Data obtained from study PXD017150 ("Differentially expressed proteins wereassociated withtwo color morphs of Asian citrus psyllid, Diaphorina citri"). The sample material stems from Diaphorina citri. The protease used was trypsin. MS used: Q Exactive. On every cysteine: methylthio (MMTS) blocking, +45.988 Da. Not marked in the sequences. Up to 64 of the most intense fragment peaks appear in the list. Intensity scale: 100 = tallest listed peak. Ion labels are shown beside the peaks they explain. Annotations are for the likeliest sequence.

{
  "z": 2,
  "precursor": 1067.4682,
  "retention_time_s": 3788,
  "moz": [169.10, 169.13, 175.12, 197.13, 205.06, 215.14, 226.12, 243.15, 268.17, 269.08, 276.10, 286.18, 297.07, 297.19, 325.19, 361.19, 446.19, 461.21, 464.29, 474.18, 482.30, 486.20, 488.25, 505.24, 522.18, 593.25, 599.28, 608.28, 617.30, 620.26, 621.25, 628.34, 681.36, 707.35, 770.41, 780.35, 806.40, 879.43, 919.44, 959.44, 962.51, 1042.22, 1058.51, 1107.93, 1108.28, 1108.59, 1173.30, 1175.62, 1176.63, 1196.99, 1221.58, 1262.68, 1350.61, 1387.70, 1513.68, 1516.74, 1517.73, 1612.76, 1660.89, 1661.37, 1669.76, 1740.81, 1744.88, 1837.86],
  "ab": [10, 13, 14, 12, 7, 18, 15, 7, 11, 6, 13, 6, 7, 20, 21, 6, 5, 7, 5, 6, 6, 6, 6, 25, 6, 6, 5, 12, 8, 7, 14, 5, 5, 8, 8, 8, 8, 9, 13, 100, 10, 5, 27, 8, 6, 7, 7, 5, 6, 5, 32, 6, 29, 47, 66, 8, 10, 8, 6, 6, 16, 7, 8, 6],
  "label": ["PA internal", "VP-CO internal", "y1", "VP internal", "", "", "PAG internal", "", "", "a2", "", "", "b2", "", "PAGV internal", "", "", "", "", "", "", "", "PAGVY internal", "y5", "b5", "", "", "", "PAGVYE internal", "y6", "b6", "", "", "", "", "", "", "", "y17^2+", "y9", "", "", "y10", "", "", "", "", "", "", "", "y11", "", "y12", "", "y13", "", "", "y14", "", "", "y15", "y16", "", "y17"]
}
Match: FCPAGVYEYVPLEDGSGER
Estimated confidence: very strong
Mods: only the fixed ones
Monoisotopic mass: 2132.9183 Da
Precursor mass error: +1.6 ppm
Share of listed intensity explained: 58%
Backbone bonds with an ion: 12 of 18
Protein match: Electron transfer flavoprotein-ubiquinone oxidoreductase (LOC108252120, A0A3Q0IT54)
Position in protein: 267-285
Probably co-isolated: GM(ox)ALNLEPDNVGVVVFGNDR, 2+, precursor 1066.52. Ions: 205.06 -> b2, 276.10 -> b3, 461.21 -> y4, 608.28 -> y5, 707.35 -> y6, 962.51 -> y9, 1175.62 -> y11, 1387.70 -> y13, 1516.74 -> y14